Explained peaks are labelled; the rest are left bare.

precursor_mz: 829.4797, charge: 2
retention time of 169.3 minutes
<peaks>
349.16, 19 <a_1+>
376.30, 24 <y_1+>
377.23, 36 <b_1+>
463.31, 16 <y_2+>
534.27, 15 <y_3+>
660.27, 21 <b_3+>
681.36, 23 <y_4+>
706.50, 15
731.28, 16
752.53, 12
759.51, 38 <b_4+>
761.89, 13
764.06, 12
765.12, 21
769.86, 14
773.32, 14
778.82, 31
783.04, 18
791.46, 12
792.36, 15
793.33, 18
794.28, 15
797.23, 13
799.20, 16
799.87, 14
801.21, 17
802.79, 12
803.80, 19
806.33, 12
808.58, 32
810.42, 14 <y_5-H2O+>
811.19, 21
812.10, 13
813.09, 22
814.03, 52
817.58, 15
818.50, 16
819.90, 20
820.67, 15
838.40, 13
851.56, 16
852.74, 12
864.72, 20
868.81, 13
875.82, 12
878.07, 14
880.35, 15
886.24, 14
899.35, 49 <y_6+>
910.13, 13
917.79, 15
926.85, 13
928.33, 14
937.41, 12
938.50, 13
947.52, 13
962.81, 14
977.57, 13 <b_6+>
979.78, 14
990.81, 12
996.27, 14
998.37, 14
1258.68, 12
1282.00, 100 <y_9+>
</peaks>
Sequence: [TMT6plex]-FPWVAFFASK[TMT6plex]
Match confidence: very high
Runners-up: -
Mods: a TMT 6/10/11-plex tag on the N-terminus and a TMT 6/10/11-plex tag on K10
Calculated mass: 1656.9434 Da
Error: +0.9 ppm
Explained intensity: 31%
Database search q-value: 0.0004
From protein: Histone-lysine N-methyltransferase SETDB1 (SETDB1, Q15047)
Location: 1244-1253
Observed mass: 1656.945 Da
Order not fixed by the main ion series: P2-W3, A5-F6

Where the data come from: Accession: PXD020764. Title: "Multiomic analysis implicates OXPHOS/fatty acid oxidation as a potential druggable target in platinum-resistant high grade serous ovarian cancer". Organism of origin: Homo sapiens. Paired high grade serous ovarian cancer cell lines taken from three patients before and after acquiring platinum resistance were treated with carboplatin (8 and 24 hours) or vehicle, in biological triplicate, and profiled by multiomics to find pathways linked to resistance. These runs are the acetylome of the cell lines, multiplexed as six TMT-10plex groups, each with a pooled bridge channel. The sample: material: cells; health: high grade serous ovarian cancer; extract: acetyl-lysine peptide enrichment (acetylome); multiplexed conditions: cell line pairs (platinum-sensitive and resistant), carboplatin 8 h, 24 h or vehicle, plus bridge channel. Proteins were cut into peptides with trypsin. Acquired on Orbitrap Fusion with CID. The fragment scans are low resolution (about ±0.5 m/z).